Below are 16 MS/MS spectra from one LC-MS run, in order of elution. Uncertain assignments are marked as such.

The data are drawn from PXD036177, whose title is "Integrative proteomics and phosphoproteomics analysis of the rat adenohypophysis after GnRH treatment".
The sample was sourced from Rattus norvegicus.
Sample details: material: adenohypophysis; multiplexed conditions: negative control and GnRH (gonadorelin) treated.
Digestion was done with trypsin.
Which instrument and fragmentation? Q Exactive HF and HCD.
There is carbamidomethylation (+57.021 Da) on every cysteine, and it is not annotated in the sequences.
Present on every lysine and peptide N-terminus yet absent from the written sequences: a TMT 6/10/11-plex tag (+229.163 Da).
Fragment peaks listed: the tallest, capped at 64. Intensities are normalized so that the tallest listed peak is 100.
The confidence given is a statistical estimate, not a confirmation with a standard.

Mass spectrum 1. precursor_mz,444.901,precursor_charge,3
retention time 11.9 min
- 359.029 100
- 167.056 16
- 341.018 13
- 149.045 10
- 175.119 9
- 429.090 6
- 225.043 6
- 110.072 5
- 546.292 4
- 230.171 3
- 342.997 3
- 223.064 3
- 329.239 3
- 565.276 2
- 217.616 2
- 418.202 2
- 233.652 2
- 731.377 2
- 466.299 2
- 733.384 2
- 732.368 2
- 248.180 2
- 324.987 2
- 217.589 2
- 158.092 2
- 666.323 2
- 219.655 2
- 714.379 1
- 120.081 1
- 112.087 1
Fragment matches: imm H at 110.07; imm R-NH3 at 112.09; imm F at 120.08; y(1)-NH3 at 158.09; y(1) at 175.12; intact tag at 230.17; b(2)²⁺ at 233.65; b(1) at 329.24; y(3) at 418.20; b(2) at 466.30; y(4) at 565.28; y(5) at 666.32
Putative peptide: VHSNTFQDR
ID confidence: strong, 90%
Alternatives: none in contention
Modified residues: only the fixed ones | Calculated monoisotopic mass: 1331.6785 Da | Intensity explained: 16% | Organism: Rattus norvegicus

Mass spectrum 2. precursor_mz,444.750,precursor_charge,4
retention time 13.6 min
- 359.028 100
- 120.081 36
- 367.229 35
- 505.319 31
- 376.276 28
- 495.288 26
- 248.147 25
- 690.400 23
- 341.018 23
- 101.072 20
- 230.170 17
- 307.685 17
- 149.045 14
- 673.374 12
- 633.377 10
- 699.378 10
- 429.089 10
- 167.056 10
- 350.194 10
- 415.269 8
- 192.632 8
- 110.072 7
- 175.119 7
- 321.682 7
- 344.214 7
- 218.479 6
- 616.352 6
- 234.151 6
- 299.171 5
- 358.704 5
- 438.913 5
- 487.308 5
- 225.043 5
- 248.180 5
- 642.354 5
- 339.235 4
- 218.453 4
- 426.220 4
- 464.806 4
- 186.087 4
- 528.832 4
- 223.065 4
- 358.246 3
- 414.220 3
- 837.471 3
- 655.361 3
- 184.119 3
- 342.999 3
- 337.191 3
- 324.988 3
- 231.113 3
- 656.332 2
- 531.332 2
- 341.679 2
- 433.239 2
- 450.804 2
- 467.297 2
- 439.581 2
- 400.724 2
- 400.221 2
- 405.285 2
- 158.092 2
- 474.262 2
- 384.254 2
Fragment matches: imm Q at 101.07; imm H at 110.07; imm F at 120.08; y(1)-NH3 at 158.09; y(1) at 175.12; intact tag at 230.17; b(2)²⁺ at 358.25; b(3)²⁺ at 415.27; y(3) at 426.22; b(4)²⁺ at 464.81; b(5)²⁺ at 528.83; y(5)-CH4SO at 656.33
Putative peptide: KQNVQFM[+15.9949]HNR
ID confidence: strong, 90%
Alternatives: none in contention
Modified residues: oxidation on M7 | Calculated monoisotopic mass: 1774.9667 Da | Intensity explained: 18% | Organism: Rattus norvegicus
Likely also present: HQFGQEK, 3+, precursor 444.59. Ions: y(1) at 376.28; b(2) at 495.29; y(2) at 505.32; y(3) at 633.38; b(3) at 642.35; y(4) at 690.40; b(4) at 699.38; y(5) at 837.47

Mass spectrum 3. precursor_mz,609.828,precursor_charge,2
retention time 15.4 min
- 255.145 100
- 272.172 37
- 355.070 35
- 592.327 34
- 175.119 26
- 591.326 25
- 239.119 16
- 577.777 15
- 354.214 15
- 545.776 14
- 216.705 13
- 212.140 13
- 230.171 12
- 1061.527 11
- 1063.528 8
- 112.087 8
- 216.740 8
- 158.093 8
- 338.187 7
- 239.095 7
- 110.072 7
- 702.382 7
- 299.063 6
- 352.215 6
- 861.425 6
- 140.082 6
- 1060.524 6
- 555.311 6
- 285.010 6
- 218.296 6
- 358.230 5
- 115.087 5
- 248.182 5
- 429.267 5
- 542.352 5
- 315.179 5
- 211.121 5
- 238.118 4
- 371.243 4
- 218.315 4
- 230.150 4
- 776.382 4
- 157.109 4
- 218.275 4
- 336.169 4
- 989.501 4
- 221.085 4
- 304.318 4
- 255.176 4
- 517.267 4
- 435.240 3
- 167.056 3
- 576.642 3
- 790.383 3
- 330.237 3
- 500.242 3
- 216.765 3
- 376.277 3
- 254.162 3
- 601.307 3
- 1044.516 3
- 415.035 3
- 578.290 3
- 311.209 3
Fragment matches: imm R-NH3 at 112.09; y(1)-H2O at 157.11; y(1)-NH3 at 158.09; y(1) at 175.12; intact tag at 230.17; a(1) at 330.24; b(1) at 358.23; b(2) at 429.27; y(5)-NH3 at 500.24; y(5) at 517.27; b(3) at 542.35; prec-NH3²⁺ at 601.31; b(4) at 702.38; y(7) at 790.38; y(8) at 861.43
Putative peptide: QALCPGSTR
ID confidence: strong, 90%
Alternatives: none in contention
Modified residues: only the fixed ones | Calculated monoisotopic mass: 1217.6389 Da | Intensity explained: 17%

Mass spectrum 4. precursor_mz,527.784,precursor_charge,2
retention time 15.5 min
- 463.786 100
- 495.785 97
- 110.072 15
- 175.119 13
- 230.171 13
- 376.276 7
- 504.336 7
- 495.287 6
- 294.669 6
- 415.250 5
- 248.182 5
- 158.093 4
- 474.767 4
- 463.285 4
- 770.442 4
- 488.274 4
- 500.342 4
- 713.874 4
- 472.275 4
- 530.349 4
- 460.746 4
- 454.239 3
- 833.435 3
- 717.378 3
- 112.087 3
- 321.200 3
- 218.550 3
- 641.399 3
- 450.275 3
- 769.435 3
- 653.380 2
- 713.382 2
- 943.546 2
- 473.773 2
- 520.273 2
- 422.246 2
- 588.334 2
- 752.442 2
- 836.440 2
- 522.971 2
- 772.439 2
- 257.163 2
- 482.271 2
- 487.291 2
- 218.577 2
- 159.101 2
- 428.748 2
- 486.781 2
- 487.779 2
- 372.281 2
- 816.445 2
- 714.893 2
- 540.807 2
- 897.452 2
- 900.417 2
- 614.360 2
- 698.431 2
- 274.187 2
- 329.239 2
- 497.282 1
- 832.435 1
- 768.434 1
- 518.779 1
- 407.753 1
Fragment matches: imm R-NH3 at 112.09; y(1)-NH3 at 158.09; y(1) at 175.12; intact tag at 230.17; y(2)-NH3 at 257.16; y(2) at 274.19; b(2)-H2O at 472.28; prec-CH4SO²⁺ at 495.79; prec-H2O²⁺ at 518.78; y(6)-CH4SO at 614.36; b(5)-CH4SO at 717.38; b(6)-CH4SO at 816.45
Putative peptide: M[+15.9949]LSGM[+15.9949]VR
ID confidence: strong, 90%
Alternatives: none in contention
Modified residues: oxidation on M1 and oxidation on M5 | Calculated monoisotopic mass: 1053.5514 Da | Intensity explained: 36%

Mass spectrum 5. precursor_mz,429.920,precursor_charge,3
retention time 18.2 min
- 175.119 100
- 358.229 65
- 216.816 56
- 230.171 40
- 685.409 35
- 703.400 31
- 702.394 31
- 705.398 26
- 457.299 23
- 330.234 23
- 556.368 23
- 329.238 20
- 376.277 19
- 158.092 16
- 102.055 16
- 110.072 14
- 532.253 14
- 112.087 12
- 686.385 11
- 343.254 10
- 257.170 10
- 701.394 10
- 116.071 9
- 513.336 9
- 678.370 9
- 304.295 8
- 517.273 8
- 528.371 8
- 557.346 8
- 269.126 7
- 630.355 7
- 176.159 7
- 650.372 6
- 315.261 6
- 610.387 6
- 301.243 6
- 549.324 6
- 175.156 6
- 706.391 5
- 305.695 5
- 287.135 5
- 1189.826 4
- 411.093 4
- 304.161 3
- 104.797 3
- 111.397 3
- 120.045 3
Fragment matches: imm E at 102.06; imm H at 110.07; intact tag at 230.17; y(2)²⁺ at 257.17; a(1) at 301.24; y(3)²⁺ at 305.70; b(1) at 329.24; y(1) at 376.28; y(2) at 513.34; b(3) at 549.32; y(3) at 610.39; a(4) at 650.37; b(4) at 678.37
Putative peptide: VYGEPHK
ID confidence: strong, 90%
Alternatives: none in contention
Modified residues: only the fixed ones | Calculated monoisotopic mass: 1286.7389 Da | Intensity explained: 22% | Organism: Rattus norvegicus

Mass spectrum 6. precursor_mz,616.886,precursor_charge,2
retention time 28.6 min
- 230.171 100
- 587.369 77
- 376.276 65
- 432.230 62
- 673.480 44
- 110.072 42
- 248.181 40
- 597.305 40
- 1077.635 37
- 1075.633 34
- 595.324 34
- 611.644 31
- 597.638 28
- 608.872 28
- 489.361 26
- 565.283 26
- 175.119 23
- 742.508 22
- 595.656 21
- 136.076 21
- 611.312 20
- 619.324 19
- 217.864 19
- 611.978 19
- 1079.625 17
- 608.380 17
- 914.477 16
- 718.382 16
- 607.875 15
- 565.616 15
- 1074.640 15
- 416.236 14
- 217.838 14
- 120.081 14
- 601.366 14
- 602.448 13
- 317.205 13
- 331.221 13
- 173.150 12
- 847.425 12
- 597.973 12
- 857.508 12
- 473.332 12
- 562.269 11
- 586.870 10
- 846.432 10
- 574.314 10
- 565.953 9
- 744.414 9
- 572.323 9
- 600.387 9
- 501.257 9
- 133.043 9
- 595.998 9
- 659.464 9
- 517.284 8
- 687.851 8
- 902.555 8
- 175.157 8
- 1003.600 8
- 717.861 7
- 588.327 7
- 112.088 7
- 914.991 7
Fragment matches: intact tag at 230.17; b(1) at 331.22; y(1) at 376.28; y(2) at 489.36; b(3) at 574.31; y(3) at 602.45; prec-H2O²⁺ at 607.88; prec-NH3²⁺ at 608.38; y(4) at 659.46; b(5) at 744.41; b(6) at 857.51; y(6) at 902.56
Putative peptide: TNEGILK
ID confidence: strong, 90%
Alternatives: none in contention
Modified residues: only the fixed ones | Calculated monoisotopic mass: 1231.7542 Da | Intensity explained: 22%

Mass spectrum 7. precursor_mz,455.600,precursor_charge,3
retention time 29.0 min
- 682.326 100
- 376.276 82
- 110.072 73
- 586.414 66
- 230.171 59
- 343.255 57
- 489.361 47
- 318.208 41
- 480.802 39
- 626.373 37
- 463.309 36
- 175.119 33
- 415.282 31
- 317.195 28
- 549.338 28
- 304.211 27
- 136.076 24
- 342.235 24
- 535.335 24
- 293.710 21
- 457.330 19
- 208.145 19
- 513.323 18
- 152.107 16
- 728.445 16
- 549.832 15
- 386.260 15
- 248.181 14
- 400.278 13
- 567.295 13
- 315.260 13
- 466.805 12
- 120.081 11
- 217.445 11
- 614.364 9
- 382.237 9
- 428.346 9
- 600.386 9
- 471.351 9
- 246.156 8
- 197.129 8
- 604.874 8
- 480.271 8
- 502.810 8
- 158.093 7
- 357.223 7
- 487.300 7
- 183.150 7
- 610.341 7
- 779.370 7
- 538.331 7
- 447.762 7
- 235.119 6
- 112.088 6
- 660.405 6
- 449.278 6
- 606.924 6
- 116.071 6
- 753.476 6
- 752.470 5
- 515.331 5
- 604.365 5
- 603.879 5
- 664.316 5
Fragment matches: imm Y at 136.08; intact tag at 230.17; y(3)²⁺ at 293.71; y(4)²⁺ at 342.24; y(1) at 376.28; y(2)-H2O at 471.35; b(2) at 480.27; y(2) at 489.36; b(3) at 567.30; y(3) at 586.41; b(4)-H2O at 664.32; b(4) at 682.33; b(5) at 779.37
Putative peptide: SYSDPPLK
ID confidence: very strong, 99%
Alternatives: none in contention
Modified residues: only the fixed ones | Calculated monoisotopic mass: 1363.7753 Da | Intensity explained: 36% | Organism: Rattus norvegicus

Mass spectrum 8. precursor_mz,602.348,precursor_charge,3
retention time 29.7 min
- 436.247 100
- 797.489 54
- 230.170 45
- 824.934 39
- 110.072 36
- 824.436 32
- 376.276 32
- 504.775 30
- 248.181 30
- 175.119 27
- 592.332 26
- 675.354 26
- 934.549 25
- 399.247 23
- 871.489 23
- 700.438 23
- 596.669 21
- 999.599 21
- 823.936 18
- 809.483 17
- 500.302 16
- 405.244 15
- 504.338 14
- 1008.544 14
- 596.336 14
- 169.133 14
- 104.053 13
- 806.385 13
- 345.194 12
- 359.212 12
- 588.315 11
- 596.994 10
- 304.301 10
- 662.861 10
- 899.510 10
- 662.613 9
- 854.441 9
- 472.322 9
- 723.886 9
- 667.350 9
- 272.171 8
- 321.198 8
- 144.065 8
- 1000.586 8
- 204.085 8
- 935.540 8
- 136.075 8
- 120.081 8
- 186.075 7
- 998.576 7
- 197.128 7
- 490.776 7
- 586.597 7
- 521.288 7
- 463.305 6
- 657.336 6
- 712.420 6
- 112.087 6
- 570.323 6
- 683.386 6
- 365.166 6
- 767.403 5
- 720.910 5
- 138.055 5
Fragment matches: imm H at 110.07; imm R-NH3 at 112.09; internal PV-CO at 169.13; y(1) at 175.12; internal PV at 197.13; intact tag at 230.17; y(7)²⁺ at 399.25; b(6)²⁺ at 436.25; y(4) at 472.32; b(7)²⁺ at 504.78; prec-H2O³⁺ at 596.34; prec-NH3³⁺ at 596.67; b(10)²⁺ at 667.35; y(6) at 700.44; y(7) at 797.49; b(6) at 871.49; y(8) at 934.55; b(7) at 1008.54
Putative peptide: RLEAGDHPVELLAR
ID confidence: strong, 90%
Alternatives: none in contention
Modified residues: only the fixed ones | Calculated monoisotopic mass: 1804.0158 Da | Intensity explained: 46% | Organism: Rattus norvegicus

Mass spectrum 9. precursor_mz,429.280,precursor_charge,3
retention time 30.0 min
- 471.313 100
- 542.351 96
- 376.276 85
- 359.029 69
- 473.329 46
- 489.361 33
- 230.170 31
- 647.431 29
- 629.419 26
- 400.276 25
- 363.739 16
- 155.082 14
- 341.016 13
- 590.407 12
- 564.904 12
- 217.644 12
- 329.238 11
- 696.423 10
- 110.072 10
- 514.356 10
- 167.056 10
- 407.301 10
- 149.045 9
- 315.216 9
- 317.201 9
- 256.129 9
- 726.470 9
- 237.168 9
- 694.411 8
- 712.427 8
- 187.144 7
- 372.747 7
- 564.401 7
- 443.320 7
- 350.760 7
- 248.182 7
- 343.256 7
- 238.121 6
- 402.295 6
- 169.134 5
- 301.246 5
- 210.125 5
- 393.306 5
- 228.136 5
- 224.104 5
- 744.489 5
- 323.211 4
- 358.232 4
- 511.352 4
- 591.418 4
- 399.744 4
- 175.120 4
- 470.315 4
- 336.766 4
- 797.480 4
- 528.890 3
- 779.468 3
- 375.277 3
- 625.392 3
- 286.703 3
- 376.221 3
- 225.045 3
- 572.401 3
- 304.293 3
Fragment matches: internal PG at 155.08; intact tag at 230.17; internal PGT-H2O at 238.12; internal PGT at 256.13; y(3)-H2O²⁺ at 286.70; a(1) at 301.25; y(4)-H2O²⁺ at 315.22; b(1) at 329.24; y(5)-H2O²⁺ at 363.74; y(5)²⁺ at 372.75; y(1) at 376.28; b(2) at 400.28; a(3) at 443.32; b(3) at 471.31; y(2) at 489.36; a(4) at 514.36; b(4) at 542.35; y(3)-H2O at 572.40; y(3) at 590.41; y(4)-H2O at 629.42; y(4) at 647.43; b(6) at 696.42; y(5)-H2O at 726.47; y(5) at 744.49; b(7)-H2O at 779.47; b(7) at 797.48
Putative peptide: VAAAPGTLK
ID confidence: very strong, 99%
Alternatives: none in contention
Modified residues: only the fixed ones | Calculated monoisotopic mass: 1284.8171 Da | Intensity explained: 62%

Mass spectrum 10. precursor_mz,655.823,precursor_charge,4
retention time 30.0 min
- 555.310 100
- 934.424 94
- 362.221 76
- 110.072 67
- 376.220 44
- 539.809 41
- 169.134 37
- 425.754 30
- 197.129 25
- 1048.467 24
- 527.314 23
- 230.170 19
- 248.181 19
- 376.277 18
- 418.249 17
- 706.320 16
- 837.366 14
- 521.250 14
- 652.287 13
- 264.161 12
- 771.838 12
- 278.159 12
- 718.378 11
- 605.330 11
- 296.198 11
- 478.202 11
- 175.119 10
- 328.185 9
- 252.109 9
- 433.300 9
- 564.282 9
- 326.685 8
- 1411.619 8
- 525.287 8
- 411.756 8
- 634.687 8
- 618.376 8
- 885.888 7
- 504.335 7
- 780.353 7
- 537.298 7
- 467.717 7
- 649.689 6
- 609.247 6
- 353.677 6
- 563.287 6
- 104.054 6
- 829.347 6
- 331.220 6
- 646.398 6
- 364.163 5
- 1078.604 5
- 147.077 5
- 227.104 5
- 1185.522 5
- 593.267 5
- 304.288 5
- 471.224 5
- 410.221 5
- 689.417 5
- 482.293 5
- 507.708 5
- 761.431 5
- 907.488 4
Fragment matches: imm M at 104.05; imm H at 110.07; internal PV-CO at 169.13; y(1) at 175.12; internal PV at 197.13; internal PE at 227.10; intact tag at 230.17; internal HN at 252.11; b(3)²⁺ at 278.16; internal PVV at 296.20; b(4)²⁺ at 326.69; internal VID at 328.19; b(1) at 331.22; internal PEH at 364.16; b(5)²⁺ at 376.22; b(2) at 418.25; b(6)²⁺ at 425.75; y(9)²⁺ at 467.72; internal PEHN at 478.20; b(7)²⁺ at 482.29; y(5) at 521.25; a(3) at 527.31; b(3)-H2O at 537.30; b(8)²⁺ at 539.81; b(3) at 555.31; y(11)²⁺ at 593.27; b(9)²⁺ at 605.33; y(6) at 652.29; y(13)²⁺ at 706.32; b(11)²⁺ at 718.38; y(14)²⁺ at 771.84; y(7) at 780.35; y(15)²⁺ at 829.35; y(8) at 837.37; y(16)²⁺ at 885.89; y(9) at 934.42; y(10) at 1048.47; b(8) at 1078.60; y(11) at 1185.52; y(13) at 1411.62
Putative peptide: TSHPVVIDMPEHNPGQMGGTMR
ID confidence: very strong, 99%
Alternatives: none in contention
Modified residues: only the fixed ones | Calculated monoisotopic mass: 2619.2559 Da | Intensity explained: 75% | Organism: Rattus norvegicus

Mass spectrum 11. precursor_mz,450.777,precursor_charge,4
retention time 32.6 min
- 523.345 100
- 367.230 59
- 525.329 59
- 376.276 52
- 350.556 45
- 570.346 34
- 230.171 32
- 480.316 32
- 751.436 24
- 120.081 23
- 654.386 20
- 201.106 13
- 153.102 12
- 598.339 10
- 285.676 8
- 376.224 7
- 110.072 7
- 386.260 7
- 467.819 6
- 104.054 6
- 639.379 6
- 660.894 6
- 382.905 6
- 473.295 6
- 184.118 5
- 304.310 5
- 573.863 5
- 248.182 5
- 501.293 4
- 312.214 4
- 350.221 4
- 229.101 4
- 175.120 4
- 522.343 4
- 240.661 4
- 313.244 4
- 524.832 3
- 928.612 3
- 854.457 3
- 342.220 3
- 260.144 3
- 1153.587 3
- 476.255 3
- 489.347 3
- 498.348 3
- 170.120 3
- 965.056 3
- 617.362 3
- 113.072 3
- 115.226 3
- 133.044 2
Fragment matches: imm M at 104.05; imm H at 110.07; imm F at 120.08; b(1)²⁺ at 184.12; internal PM-CO at 201.11; internal PM at 229.10; intact tag at 230.17; b(2)²⁺ at 240.66; b(4)³⁺ at 312.21; b(5)³⁺ at 350.56; b(1) at 367.23; y(4)²⁺ at 376.22; y(1) at 376.28; b(6)³⁺ at 382.91; b(4)²⁺ at 467.82; internal KD at 473.30; b(2) at 480.32; y(2) at 523.35; b(5)²⁺ at 525.33; internal PKD at 570.35; b(6)²⁺ at 573.86; b(7)²⁺ at 639.38; y(3) at 654.39; y(7)²⁺ at 660.89; y(4) at 751.44
Putative peptide: HLPKDPMFK
ID confidence: very strong, 99%
Alternatives: none in contention
Modified residues: only the fixed ones | Calculated monoisotopic mass: 1799.0736 Da | Intensity explained: 84%

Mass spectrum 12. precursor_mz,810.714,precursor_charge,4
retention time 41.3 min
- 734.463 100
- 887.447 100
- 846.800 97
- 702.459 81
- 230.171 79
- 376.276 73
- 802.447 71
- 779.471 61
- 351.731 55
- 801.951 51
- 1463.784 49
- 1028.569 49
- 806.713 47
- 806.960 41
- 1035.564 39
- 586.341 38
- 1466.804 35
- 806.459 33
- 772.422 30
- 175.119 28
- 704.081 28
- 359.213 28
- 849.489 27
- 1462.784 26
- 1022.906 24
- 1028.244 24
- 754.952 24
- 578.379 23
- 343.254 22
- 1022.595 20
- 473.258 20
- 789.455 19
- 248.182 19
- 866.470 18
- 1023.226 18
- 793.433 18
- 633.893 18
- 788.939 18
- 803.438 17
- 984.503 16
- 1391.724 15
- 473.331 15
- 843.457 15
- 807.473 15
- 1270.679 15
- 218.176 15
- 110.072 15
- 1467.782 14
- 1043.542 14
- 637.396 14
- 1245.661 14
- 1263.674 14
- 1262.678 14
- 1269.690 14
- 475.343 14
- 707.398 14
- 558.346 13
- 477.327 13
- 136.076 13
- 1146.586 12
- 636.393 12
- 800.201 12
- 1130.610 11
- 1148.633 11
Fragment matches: y(1) at 175.12; intact tag at 230.17; b(2)²⁺ at 351.73; y(12)²⁺ at 633.89; b(2) at 702.46; y(17)³⁺ at 704.08; y(14)²⁺ at 754.95; prec-NH3⁴⁺ at 806.46; prec-NH3⁴⁺+i at 806.71; prec-NH3⁴⁺+2i at 806.96; y(21)³⁺ at 846.80; b(9)²⁺ at 866.47; b(22)³⁺ at 1022.60; b(6) at 1130.61; y(21)²⁺ at 1269.69; b(21)-H2O²⁺ at 1467.78
Putative peptide: KDPSEDKEDIEGNLLRPTGVALR
ID confidence: weak, 60%
Alternatives: none in contention

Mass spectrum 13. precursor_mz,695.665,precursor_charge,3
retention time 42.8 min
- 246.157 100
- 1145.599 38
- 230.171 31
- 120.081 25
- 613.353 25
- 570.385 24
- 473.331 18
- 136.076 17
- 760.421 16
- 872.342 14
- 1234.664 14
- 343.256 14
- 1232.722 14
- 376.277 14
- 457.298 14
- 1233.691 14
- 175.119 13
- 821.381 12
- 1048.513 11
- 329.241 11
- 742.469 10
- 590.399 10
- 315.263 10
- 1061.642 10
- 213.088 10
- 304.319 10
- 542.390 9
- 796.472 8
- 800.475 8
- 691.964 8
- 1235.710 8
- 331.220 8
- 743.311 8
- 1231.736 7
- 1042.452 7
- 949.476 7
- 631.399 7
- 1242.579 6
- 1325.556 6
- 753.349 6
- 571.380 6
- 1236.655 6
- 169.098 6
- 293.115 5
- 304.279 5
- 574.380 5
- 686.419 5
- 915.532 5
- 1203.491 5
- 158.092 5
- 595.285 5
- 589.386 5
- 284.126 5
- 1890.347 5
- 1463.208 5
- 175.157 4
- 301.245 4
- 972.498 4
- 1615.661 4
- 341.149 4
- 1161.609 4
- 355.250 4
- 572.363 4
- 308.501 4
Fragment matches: imm F at 120.08; imm Y at 136.08; y(1)-NH3 at 158.09; y(1) at 175.12; intact tag at 230.17; b(1) at 331.22; b(4) at 613.35; b(5) at 760.42; y(6) at 872.34; b(7) at 972.50; y(8) at 1042.45; y(11) at 1325.56
Putative peptide: TPANFPDAGLEMNYCR
ID confidence: strong, 90%
Alternatives: none in contention
Modified residues: only the fixed ones | Calculated monoisotopic mass: 2083.9658 Da | Intensity explained: 24% | Organism: Rattus norvegicus

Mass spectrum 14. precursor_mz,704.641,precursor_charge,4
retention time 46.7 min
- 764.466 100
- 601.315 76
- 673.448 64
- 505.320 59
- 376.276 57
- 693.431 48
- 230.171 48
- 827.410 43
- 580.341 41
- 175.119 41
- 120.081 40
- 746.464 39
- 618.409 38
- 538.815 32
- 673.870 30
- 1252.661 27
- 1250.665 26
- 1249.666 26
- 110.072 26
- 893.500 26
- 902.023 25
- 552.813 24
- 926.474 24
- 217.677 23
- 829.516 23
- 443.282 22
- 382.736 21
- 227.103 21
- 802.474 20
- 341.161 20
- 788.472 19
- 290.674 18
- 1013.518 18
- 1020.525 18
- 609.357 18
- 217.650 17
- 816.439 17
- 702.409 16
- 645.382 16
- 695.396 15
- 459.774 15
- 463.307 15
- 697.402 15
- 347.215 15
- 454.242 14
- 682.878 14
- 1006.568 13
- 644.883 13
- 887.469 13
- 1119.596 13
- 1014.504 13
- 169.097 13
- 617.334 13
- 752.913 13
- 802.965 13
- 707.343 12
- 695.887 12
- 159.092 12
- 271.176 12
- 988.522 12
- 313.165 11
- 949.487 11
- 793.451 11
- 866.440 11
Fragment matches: imm H at 110.07; intact tag at 230.17; y(1) at 376.28; y(2) at 463.31; b(3) at 601.32; y(4) at 673.45; y(10)²⁺ at 697.40; y(11)-NH3²⁺ at 752.91; y(5) at 788.47; b(5) at 827.41; y(14)-NH3²⁺ at 893.50; y(14)²⁺ at 902.02; b(6) at 926.47; b(7) at 1013.52
Putative peptide: ENQPEVSPALQLLQNHDPISK
ID confidence: strong, 90%
Alternatives: none in contention
Modified residues: only the fixed ones | Calculated monoisotopic mass: 2814.5282 Da | Intensity explained: 29%

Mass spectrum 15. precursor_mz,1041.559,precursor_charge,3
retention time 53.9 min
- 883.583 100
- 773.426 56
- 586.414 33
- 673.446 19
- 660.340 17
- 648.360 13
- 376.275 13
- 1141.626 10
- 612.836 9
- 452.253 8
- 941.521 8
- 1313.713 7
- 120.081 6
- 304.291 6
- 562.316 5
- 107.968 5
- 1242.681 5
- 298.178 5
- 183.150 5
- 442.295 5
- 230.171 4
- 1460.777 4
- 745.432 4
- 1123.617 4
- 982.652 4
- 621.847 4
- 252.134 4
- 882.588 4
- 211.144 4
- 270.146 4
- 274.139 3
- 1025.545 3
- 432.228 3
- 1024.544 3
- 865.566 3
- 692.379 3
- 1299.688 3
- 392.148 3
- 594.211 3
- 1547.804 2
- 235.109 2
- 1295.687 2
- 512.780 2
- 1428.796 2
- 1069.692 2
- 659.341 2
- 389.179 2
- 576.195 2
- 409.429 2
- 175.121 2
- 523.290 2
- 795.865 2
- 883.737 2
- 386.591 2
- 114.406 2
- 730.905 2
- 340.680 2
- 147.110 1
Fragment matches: imm F at 120.08; internal IP-CO at 183.15; internal IP at 211.14; intact tag at 230.17; internal FS at 235.11; internal PAT-H2O at 252.13; internal PAT at 270.15; internal PLS at 298.18; y(1) at 376.28; internal FED at 392.15; b(2) at 432.23; y(6)²⁺ at 442.30; y(3) at 586.41; b(4) at 660.34; y(4) at 673.45; a(5) at 745.43; b(5) at 773.43; y(6)-H2O at 865.57; y(6) at 883.58; b(7) at 941.52; y(7) at 982.65; b(8)-H2O at 1024.54; b(8)-H2O+i at 1025.55; y(8) at 1069.69; b(9)-H2O at 1123.62; b(9) at 1141.63; b(10) at 1242.68; b(11)-H2O at 1295.69; b(11) at 1313.71; y(11) at 1428.80; b(12) at 1460.78; b(13) at 1547.80
Putative peptide: SDVEIPATVTAFSFEDDSVPLSPLK
ID confidence: very strong, 99%
Alternatives: none in contention
Modified residues: only the fixed ones | Calculated monoisotopic mass: 3121.6477 Da | Intensity explained: 79% | Organism: Rattus norvegicus

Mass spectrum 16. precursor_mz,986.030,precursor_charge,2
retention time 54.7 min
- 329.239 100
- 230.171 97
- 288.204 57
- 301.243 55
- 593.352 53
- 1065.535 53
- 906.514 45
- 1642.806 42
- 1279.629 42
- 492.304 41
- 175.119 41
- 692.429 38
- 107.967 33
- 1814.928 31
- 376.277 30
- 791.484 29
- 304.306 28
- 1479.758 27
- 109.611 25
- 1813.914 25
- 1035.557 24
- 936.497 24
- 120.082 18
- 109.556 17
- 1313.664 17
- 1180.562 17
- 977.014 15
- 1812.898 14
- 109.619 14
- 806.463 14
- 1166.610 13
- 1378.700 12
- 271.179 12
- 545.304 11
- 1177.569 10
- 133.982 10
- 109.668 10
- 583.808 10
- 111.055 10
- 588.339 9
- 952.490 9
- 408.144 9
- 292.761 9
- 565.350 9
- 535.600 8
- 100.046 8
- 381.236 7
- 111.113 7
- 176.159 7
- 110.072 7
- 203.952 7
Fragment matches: imm F at 120.08; y(1) at 175.12; intact tag at 230.17; y(2)-NH3 at 271.18; y(2) at 288.20; a(1) at 301.24; b(1) at 329.24; b(2) at 492.30; y(5) at 545.30; a(3) at 565.35; b(3) at 593.35; b(4) at 692.43; b(5) at 791.48; b(6) at 906.51; y(8) at 936.50; prec-H2O²⁺ at 977.01; b(7) at 1035.56; y(9) at 1065.54; b(8) at 1166.61; y(10) at 1180.56; y(11) at 1279.63; b(9) at 1313.66; y(12) at 1378.70; y(13) at 1479.76; y(14) at 1642.81
Putative peptide: VYTVVDEMFLAGEIR
ID confidence: very strong, 99%
Alternatives: none in contention
Modified residues: only the fixed ones | Calculated monoisotopic mass: 1970.0386 Da | Intensity explained: 71% | Organism: Rattus norvegicus